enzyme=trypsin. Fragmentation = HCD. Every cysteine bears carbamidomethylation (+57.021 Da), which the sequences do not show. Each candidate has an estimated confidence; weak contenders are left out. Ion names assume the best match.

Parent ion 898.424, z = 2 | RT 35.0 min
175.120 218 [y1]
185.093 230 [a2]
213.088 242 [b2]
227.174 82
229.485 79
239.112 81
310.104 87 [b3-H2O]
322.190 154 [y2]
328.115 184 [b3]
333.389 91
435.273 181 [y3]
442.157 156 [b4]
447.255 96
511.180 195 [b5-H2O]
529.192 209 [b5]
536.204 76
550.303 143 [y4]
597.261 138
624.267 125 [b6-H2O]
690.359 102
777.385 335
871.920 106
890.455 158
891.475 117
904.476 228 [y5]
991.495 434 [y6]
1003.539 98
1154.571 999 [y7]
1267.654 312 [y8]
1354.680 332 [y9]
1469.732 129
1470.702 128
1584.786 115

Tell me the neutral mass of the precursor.
Computed: 1794.833 Da. Method: (m/z − 1.00728) × 2.

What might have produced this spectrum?
DPDNSIYSK[Biotin]DIFR
Confidence: 90%
Also possible: n/a

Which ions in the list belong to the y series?
y1, y2, y3, y4, y5, y6, y7, y8 and y9.